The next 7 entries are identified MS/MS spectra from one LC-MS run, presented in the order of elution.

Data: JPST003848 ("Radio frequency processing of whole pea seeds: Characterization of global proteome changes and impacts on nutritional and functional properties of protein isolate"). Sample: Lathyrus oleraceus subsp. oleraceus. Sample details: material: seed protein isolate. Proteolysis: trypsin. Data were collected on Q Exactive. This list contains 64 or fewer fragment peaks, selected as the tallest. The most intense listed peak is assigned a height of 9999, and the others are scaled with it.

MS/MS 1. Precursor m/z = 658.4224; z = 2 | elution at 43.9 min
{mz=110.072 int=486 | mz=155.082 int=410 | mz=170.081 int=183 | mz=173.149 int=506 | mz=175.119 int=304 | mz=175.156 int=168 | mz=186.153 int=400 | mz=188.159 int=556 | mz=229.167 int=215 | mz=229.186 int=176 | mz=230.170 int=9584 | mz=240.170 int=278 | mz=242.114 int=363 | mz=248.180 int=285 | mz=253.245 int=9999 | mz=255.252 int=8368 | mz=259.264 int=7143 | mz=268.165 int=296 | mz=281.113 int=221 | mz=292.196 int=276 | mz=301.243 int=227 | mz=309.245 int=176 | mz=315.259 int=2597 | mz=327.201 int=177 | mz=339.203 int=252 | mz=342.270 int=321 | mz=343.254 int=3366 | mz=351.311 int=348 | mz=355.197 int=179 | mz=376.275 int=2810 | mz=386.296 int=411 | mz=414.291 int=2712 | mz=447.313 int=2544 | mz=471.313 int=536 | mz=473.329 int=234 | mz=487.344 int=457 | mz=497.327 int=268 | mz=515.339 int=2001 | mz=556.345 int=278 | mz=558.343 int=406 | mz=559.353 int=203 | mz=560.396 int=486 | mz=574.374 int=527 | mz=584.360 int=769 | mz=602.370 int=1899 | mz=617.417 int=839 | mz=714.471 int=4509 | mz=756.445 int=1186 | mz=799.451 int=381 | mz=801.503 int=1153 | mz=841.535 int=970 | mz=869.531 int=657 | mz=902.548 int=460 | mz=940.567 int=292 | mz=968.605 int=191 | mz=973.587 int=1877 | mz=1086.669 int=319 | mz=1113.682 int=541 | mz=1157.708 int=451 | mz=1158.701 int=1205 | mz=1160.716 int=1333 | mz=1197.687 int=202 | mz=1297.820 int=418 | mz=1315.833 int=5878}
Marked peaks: y1 (376.275), y2 (447.313), y3 (560.396), y4 (617.417), y5 (714.471), y6 (801.503), y7 (902.548), y8 (973.587), b1 (343.254), b2 (414.291), b3 (515.339), b4 (602.370), b6 (756.445), b7 (869.531), b8 (940.567), b3-18 (497.327), b4-18 (584.360), a1 (315.259), a2 (386.296), a3 (487.344), a4 (574.374), a7 (841.535), parent (1315.833), internal SPG (242.114), internal PGI (268.165), internal PGIA (339.203), internal SPGI (355.197), cleaved tag (230.170)
ID: (tmt)-IATSPGIAK(tmt) (confidence 99%)

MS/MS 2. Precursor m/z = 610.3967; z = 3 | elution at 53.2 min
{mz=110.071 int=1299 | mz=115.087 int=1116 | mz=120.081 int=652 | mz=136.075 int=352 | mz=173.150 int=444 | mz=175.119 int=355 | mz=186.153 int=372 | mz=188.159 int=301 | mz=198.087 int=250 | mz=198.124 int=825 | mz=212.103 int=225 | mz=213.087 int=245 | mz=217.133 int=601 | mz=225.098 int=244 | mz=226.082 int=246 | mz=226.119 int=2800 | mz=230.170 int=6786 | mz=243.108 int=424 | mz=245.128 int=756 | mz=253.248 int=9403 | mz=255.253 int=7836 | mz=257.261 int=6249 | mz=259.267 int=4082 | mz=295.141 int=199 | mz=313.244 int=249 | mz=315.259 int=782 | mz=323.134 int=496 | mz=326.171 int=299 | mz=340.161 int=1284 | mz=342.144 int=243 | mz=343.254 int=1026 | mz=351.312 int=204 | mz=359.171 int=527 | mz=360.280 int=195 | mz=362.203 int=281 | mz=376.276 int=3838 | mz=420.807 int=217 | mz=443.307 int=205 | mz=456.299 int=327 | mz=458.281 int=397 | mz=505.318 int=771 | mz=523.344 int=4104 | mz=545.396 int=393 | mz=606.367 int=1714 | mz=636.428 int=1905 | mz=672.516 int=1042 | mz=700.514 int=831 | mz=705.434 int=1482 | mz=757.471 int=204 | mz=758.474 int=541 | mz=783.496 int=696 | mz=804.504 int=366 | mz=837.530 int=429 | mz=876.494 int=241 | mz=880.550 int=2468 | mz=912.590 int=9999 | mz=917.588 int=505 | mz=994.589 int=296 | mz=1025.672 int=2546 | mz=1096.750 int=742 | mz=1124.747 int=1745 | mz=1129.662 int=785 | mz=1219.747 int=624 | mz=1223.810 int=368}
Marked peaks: y1 (376.276), y2 (505.318), y3 (606.367), y4 (705.434), y5 (804.504), y6 (917.588), y8 (1129.662), b1 (343.254), b2 (700.514), b4 (912.590), b5 (1025.672), b6 (1124.747), b7 (1223.810), a1 (315.259), a2 (672.516), a6 (1096.750), internal PDL (326.171), cleaved tag (230.170)
ID: (tmt)-LK(tmt)PDLVVTEK(tmt) (confidence 99%)

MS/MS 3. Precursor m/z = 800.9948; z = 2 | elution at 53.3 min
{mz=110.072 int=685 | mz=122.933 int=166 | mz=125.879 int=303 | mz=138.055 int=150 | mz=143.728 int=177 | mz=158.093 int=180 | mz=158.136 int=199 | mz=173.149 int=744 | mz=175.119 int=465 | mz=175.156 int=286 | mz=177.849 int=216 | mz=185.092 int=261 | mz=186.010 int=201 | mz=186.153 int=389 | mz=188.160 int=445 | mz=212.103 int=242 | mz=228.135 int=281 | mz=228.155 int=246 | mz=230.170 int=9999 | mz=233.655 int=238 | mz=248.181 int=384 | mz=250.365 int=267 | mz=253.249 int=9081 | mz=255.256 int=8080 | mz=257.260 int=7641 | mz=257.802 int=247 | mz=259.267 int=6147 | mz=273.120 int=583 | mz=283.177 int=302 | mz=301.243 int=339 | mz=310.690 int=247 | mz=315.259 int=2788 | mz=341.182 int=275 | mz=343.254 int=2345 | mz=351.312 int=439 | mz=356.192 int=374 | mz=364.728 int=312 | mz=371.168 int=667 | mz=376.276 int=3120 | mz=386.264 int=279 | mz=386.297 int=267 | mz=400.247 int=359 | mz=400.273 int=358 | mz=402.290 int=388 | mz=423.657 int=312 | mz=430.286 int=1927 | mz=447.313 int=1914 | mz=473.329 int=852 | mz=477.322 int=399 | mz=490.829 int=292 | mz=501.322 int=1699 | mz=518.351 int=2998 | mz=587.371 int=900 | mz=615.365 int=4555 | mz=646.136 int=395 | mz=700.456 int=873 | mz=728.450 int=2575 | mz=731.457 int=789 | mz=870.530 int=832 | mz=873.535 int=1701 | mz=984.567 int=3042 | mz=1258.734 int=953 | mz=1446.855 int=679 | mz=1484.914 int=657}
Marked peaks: y1 (376.276), y2 (447.313), y3 (518.351), y5 (731.457), y7 (873.535), y11 (1258.734), b1 (343.254), b2 (430.286), b3 (501.322), b4 (615.365), b5 (728.450), b7 (870.530), b8 (984.567), a1 (315.259), a2 (402.290), a3 (473.329), a4 (587.371), a5 (700.456), internal SAN (273.120), internal AANV (356.192), cleaved tag (230.170)
ID: (tmt)-ISANIAANVAAK(tmt) (confidence 99%)

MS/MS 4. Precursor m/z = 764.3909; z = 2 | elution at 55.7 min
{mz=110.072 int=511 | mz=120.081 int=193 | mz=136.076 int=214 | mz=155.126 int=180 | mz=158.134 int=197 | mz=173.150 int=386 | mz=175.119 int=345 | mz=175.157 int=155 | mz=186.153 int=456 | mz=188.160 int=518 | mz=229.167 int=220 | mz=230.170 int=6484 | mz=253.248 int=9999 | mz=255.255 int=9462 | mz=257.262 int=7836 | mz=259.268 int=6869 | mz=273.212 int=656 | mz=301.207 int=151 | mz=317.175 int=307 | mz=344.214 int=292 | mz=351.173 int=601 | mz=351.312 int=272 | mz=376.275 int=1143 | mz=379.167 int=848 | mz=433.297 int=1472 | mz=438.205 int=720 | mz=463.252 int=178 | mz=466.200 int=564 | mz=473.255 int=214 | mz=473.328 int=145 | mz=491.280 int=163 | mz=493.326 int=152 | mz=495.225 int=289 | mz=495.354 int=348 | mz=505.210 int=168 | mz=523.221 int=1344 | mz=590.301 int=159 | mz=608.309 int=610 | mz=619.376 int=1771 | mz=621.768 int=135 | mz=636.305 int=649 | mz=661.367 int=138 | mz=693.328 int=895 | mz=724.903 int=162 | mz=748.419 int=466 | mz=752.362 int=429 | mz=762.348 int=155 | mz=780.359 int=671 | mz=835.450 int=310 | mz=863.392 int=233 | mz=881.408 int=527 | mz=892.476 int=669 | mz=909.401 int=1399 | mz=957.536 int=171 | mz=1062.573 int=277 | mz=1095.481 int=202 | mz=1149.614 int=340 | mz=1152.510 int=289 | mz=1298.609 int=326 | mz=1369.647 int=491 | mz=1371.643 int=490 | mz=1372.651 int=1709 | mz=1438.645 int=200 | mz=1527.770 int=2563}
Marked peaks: y1 (376.275), y2 (433.297), y3 (619.376), y4 (748.419), y5 (835.450), y6 (892.476), y8 (1062.573), y9 (1149.614), b1 (379.167), b2 (466.200), b3 (523.221), b4 (636.305), b5 (693.328), b6 (780.359), b7 (909.401), b8 (1095.481), b9 (1152.510), b3-18 (505.210), b6-18 (762.348), a1 (351.173), a2 (438.205), a3 (495.225), a4 (608.309), a6 (752.362), a7 (881.408), parent (1527.770), cleaved tag (230.170)
ID: [+229.1629]-C[+45.9877]SGLGSEWGK[+229.1629] (confidence 90%)

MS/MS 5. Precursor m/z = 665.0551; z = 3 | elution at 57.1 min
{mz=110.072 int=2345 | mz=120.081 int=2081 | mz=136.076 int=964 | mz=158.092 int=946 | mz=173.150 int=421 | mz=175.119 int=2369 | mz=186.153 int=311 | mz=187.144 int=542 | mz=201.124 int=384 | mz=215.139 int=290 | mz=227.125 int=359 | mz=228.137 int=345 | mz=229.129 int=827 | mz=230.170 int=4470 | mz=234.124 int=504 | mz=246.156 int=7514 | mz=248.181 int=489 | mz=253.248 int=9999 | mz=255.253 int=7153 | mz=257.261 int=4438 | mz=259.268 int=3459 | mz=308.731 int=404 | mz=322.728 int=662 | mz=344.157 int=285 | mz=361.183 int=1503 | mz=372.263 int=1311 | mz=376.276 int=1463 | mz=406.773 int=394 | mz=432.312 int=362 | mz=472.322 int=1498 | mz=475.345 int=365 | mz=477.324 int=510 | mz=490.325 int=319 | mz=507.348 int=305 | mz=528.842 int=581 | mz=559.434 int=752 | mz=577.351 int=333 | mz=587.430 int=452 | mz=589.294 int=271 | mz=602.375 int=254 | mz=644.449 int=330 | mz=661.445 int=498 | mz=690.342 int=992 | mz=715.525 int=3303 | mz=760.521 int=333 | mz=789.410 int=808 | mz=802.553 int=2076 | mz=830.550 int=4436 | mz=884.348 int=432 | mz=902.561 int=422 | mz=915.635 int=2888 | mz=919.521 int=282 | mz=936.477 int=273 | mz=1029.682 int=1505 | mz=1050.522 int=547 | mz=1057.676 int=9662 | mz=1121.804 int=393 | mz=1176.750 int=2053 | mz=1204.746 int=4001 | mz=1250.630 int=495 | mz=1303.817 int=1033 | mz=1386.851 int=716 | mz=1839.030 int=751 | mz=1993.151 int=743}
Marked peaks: y1 (175.119), y2 (246.156), y3 (361.183), y5 (589.294), y6 (690.342), y7 (789.410), y8 (936.477), y9 (1050.522), y11 (1250.630), b1 (587.430), b2 (644.449), b2^2+ (322.728), b3^2+ (372.263), b4 (830.550), b5^2+ (472.322), b6 (1057.676), b7 (1204.746), b8 (1303.817), y1-17 (158.092), y2-17 (229.129), y3-17 (344.157), b4-18^2+ (406.773), b9-18 (1386.851), a1 (559.434), a3 (715.525), a4 (802.553), a6 (1029.682), a7 (1176.750), parent (1993.151), internal TL-28 (187.144), internal SI (201.124), internal TL (215.139), imm(F) (120.081), cleaved tag (230.170)
ID: (tmt)-K(tmt)GVSINFVTLDDAR (confidence 99%)

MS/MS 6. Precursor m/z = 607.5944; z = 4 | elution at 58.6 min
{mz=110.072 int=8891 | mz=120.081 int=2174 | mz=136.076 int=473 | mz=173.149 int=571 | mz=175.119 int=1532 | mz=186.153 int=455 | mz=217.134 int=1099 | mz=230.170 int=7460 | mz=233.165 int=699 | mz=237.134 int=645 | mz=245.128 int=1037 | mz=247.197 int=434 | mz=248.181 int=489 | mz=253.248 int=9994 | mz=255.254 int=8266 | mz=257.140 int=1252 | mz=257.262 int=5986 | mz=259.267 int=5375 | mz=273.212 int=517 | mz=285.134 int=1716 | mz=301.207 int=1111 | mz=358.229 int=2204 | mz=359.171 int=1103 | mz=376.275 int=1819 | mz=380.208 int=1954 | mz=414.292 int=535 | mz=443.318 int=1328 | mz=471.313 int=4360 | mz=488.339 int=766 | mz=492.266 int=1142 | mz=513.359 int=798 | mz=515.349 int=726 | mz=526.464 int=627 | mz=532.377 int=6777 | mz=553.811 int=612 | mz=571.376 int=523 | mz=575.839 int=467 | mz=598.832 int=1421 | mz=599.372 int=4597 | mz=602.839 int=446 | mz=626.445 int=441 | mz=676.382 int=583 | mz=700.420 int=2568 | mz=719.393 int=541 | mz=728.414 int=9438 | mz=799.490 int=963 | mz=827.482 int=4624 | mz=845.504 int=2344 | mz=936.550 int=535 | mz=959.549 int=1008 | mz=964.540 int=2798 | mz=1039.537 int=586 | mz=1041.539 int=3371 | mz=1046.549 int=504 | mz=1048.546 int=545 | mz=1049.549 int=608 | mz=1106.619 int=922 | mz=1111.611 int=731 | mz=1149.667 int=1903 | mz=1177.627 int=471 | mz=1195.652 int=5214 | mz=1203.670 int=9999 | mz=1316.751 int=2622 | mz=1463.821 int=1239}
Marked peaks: y1 (175.119), y2 (532.377), y5 (845.504), y6 (959.549), y7 (1106.619), y7^2+ (553.811), y8 (1203.670), y9 (1316.751), y10 (1463.821), b1 (301.207), b2 (358.229), b3 (471.313), b4 (599.372), b5 (728.414), b6 (827.482), b7 (964.540), b8 (1111.611), y2-17 (515.349), a1 (273.212), a3 (443.318), a4 (571.376), a5 (700.420), a6 (799.490), a7 (936.550), internal PF-28 (217.134), internal VH (237.134), internal PF (245.128), internal HF-28 (257.140), internal HF (285.134), internal PFN (359.171), imm(H) (110.072), imm(F) (120.081), cleaved tag (230.170)
ID: (tmt)-AGIQEVHFLPFNPTDK(tmt)R (confidence 99%)

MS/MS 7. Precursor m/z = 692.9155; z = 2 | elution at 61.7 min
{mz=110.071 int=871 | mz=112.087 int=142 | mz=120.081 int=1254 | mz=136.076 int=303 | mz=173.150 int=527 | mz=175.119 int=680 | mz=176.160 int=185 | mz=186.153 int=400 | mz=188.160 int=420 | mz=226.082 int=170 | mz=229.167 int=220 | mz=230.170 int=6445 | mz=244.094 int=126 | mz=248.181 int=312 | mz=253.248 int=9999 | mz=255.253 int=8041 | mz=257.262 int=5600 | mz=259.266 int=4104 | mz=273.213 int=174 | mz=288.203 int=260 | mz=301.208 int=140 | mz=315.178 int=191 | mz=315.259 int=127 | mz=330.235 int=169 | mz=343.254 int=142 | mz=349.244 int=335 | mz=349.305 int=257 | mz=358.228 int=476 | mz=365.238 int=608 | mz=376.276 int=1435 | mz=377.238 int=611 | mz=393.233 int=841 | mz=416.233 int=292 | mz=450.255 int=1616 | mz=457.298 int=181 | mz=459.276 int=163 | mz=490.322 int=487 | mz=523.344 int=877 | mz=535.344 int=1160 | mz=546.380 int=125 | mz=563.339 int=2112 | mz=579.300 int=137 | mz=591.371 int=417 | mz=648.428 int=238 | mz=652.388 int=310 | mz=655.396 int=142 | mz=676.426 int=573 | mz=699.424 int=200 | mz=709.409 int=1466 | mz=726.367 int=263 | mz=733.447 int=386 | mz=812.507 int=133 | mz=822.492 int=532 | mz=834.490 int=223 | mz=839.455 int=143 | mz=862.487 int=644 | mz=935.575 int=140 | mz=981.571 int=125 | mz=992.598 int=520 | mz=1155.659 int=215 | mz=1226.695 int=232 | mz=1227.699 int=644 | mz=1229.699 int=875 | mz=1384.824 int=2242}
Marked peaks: y1 (376.276), y2 (523.344), y3 (652.388), y4 (709.409), y5 (822.492), y6 (935.575), y7 (992.598), b1 (393.233), b2 (450.255), b3 (563.339), b4 (676.426), b5 (733.447), b6 (862.487), a1 (365.238), a3 (535.344), a4 (648.428), a6 (834.490), parent (1384.824), imm(F) (120.081), imm(Y) (136.076), cleaved tag (230.170)
ID: (tmt)-YGLIGEFK(tmt) (confidence 99%)